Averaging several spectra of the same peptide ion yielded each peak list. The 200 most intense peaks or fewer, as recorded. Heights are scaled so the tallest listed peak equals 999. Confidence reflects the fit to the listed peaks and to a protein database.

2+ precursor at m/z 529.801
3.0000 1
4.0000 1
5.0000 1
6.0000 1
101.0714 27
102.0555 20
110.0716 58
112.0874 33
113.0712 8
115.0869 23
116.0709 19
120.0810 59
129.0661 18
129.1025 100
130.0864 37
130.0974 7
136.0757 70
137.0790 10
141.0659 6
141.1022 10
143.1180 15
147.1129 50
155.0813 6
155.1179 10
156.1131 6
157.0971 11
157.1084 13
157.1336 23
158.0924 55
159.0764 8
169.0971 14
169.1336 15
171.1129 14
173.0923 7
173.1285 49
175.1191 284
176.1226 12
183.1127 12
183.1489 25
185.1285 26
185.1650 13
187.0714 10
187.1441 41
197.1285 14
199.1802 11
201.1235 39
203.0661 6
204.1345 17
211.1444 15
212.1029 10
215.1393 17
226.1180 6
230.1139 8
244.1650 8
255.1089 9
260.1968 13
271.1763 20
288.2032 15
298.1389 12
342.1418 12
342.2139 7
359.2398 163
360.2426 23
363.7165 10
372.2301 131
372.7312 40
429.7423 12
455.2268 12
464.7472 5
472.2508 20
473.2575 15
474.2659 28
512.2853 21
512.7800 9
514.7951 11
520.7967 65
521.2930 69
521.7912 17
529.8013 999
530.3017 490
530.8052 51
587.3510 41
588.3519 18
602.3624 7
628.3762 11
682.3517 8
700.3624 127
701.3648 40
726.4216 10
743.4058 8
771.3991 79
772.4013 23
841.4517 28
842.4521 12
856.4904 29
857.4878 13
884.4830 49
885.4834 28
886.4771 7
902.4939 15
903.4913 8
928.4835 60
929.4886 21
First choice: LSDRLDAIR
ID confidence: 99%
Modified residues: none
Source protein: Uncharacterized protein YibL (yibL, P0ADK8)
Organism: Escherichia coli
Order not fixed by the main ion series: L1-S2
Ion assignments: imm. R-NH3 (112.0874) | y1-H2O (157.1084) | internal AI-CO (157.1336) | y1-NH3 (158.0924) | internal DA-CO (159.0764) | a2 (173.1285) | y1 (175.1191) | y1 isotope (176.1226) | b2-H2O (183.1127) | internal AI (185.1285) | internal DA (187.0714) | b2 (201.1235) | internal SD (203.0661) | y2-NH3 (271.1763) | y2 (288.2032) | b3-H2O (298.1389) | y3-NH3 (342.2139) | y3 (359.2398) | y3 isotope (360.2426) | y6-NH3^2 (363.7165) | y6^2 (372.2301) | y6^2 isotope (372.7312) | y7^2 (429.7423) | b4-NH3 (455.2268) | y8-NH3^2 (464.7472) | b4 (472.2508) | y4 (474.2659) | p-H2O^2 (520.7967) | p-NH3^2 (521.2930) | p-NH3^2 isotope (521.7912) | p^2 (529.8013) | p^2 isotope (530.3017) | p^2 2nd isotope (530.8052) | y5 (587.3510) | y5 isotope (588.3519) | b6-H2O (682.3517) | b6 (700.3624) | b6 isotope (701.3648) | y6-NH3 (726.4216) | a7 (743.4058) | b7 (771.3991) | b7 isotope (772.4013) | y7-NH3 (841.4517) | y7-NH3 isotope (842.4521) | a8 (856.4904) | a8 isotope (857.4878) | b8 (884.4830) | b8 isotope (885.4834) | b8 2nd isotope (886.4771) | y8-NH3 (928.4835) | y8-NH3 isotope (929.4886)

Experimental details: organism=Escherichia coli. Ions fragmented via HCD.